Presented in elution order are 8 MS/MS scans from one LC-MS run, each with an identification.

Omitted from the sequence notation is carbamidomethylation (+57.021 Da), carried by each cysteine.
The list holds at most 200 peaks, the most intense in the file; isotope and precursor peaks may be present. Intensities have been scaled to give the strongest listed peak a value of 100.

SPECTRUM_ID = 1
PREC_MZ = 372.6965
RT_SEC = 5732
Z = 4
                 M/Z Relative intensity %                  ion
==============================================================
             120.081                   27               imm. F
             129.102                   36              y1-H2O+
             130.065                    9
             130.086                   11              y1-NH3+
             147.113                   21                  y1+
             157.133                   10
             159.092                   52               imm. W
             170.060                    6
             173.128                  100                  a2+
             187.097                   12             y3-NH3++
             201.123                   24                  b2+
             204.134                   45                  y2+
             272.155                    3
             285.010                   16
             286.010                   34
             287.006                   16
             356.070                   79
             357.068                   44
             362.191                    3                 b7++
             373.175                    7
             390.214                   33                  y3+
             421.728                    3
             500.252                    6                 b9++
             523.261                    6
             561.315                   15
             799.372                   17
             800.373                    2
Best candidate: TVAKDHAFEVWGK
Posterior probability: 99%
Next best: -
Molecular formula: C69H102N18O19
Calculated monoisotopic mass: 1486.7569 Da
From protein: TIGR04255 family protein (PP_0018, Q88RW1)
Protein positions: 266-278
Stretches of unproven order: T1-V2, A3-A7, F8-E9

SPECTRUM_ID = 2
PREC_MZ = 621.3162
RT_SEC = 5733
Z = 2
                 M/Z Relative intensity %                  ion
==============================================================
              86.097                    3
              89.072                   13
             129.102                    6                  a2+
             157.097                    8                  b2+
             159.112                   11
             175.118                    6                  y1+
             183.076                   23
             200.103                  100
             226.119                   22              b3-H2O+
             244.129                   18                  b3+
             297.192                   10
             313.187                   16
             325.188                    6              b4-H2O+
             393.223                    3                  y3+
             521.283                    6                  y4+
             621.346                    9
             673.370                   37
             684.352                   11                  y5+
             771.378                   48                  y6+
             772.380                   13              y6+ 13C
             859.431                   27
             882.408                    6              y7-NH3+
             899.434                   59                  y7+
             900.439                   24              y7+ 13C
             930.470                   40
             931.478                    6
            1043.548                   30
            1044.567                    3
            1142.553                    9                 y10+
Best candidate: VGSVQSYQFAR
Posterior probability: 99%
Next best: -
Molecular formula: C55H84N16O17
Calculated monoisotopic mass: 1240.6200 Da
From protein: Paraquat-inducible protein B (PP_0599, Q88Q96)
Protein positions: 422-432
Stretches of unproven order: F9-A10

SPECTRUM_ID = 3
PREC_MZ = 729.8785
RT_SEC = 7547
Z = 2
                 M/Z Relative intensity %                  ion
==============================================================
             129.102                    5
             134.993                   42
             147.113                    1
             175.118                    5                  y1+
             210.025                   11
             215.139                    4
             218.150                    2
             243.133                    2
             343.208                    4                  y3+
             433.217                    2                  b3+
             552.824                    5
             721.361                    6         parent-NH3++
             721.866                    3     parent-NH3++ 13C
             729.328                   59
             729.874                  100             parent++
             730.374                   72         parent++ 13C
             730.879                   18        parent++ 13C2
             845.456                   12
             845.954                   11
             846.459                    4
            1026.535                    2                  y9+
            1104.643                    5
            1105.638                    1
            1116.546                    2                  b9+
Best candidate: RFEPWLASEPAR
Posterior probability: 90%
Next best: -
Molecular formula: C67H99N19O18
Calculated monoisotopic mass: 1457.7415 Da
From protein: Ribosomal protein uL3 glutamine methyltransferase (prmB, Q88LV0)
Protein positions: 117-128
Stretches of unproven order: R1-E3, P4-E9, P10-A11

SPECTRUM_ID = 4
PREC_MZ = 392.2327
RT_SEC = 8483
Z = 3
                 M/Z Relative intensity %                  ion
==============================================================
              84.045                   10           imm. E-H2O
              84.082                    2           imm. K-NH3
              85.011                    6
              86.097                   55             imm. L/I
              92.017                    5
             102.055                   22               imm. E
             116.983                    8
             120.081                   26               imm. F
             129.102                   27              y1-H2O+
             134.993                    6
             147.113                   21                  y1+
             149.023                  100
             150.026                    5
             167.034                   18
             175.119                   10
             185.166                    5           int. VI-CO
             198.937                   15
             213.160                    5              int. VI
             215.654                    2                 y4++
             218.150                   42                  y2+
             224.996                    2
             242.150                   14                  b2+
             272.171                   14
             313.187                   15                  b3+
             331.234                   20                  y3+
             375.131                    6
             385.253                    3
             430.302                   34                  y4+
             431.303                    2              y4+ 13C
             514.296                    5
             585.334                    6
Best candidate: LQAFEGVVIAK
Posterior probability: 99%
Next best: -
Molecular formula: C55H91N13O15
Calculated monoisotopic mass: 1173.6758 Da
From protein: Large ribosomal subunit protein bL19 (rplS, Q88MV3)
Protein positions: 41-51
Stretches of unproven order: L1-Q2, F4-V7
Looks chimeric with: MNEVLAEIPR, 3+, precursor 391.21. Ions: y1+ (175.119) | y2+ (272.171) | b3+ (375.131) | y3+ (385.253) | y4+ (514.296) | y5+ (585.334)

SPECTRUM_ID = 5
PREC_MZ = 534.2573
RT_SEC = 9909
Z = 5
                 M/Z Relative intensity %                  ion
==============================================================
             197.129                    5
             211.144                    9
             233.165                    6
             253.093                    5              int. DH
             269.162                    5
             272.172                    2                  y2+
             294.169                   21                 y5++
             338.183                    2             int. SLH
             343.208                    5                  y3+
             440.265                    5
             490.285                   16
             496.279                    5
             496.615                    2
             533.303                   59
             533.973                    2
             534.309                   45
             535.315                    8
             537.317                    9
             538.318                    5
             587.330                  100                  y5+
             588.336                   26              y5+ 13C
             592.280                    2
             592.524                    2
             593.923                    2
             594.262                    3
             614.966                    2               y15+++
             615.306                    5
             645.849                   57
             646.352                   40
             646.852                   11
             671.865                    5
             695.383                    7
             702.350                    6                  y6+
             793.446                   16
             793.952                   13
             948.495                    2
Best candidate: TSLHADEAFLDHYQLSHDPFAPR
Posterior probability: 90%
Next best: -
Molecular formula: C120H171N33O37
Calculated monoisotopic mass: 2666.2514 Da
From protein: SPOR domain-containing protein (PP_5077, Q88CV3)
Protein positions: 2-24
Stretches of unproven order: T1-A8, F9-H17, P19-F20, P22-R23

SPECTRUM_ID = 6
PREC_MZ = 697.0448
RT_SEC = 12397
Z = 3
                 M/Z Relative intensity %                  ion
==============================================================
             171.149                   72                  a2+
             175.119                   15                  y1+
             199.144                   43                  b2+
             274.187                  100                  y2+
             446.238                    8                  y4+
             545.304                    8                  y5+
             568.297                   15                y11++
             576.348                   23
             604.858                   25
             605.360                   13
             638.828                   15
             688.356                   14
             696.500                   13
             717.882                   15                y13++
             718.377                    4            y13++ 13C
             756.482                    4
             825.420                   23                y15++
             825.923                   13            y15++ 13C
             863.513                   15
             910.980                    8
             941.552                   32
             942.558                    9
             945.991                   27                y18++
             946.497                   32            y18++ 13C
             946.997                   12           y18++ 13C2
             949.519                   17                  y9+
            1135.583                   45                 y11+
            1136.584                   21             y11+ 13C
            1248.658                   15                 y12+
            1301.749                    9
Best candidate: VVAGLSQWLGEGPLHVGDVR
Posterior probability: 99%
Next best: -
Molecular formula: C94H149N27O27
Calculated monoisotopic mass: 2088.1116 Da
From protein: Protein-arginine rhamnosyltransferase (earP, Q88LS1)
Protein positions: 221-240
Stretches of unproven order: A3-L5, S6-Q7, G10-E11, G12-H15, G17-D18

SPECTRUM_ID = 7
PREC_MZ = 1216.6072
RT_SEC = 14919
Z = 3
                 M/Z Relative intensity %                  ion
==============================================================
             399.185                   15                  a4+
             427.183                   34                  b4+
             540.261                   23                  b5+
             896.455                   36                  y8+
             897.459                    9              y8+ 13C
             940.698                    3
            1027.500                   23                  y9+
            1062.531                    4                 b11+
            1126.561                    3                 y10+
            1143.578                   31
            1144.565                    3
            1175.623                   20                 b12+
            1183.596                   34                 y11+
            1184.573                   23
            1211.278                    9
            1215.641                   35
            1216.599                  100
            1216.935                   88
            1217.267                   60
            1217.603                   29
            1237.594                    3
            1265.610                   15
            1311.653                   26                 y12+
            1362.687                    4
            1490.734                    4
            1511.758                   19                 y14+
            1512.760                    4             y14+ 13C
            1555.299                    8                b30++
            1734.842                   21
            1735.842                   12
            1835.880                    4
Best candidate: [Gln->pyro-Glu]-QSDILATGGVHIGGTDFDKQLSLQGVMPLFGYGSR
Posterior probability: 90%
Next best: -
Molecular formula: C162H251N43O51S
Calculated monoisotopic mass: 3646.8090 Da
From protein: DnaK protein (PP_4849, Q88DH6)
Protein positions: 210-244
Stretches of unproven order: Q1-I4, A6-H11, G13-L21, S22-L23, P28-F30, G31-R35

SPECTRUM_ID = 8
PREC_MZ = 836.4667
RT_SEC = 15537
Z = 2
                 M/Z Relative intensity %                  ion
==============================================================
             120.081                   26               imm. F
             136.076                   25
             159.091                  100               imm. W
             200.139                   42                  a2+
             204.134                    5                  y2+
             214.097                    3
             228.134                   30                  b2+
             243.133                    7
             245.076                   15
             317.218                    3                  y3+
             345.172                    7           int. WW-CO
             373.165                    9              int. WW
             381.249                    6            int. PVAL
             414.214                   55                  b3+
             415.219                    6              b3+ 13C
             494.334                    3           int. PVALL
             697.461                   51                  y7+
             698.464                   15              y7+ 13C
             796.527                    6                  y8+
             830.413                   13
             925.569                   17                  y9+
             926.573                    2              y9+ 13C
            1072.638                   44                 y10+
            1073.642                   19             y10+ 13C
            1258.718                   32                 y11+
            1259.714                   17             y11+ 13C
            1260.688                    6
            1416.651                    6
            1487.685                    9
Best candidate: NLWWFEVPVALLGK
Posterior probability: 99%
Next best: -
Molecular formula: C84H122N18O18
Calculated monoisotopic mass: 1670.9184 Da
From protein: Uncharacterized protein (PP_4562, Q88EA4)
Protein positions: 36-49
Stretches of unproven order: N1-L2, P8-L11, G13-K14

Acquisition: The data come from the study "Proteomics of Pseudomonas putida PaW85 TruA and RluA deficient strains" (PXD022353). This sample is of Pseudomonas putida KT2440 origin. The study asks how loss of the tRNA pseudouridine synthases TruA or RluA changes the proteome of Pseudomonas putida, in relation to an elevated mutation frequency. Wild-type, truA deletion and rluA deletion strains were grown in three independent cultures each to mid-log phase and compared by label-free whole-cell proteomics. Enzyme used for proteolysis: trypsin. Recorded on LTQ Orbitrap XL.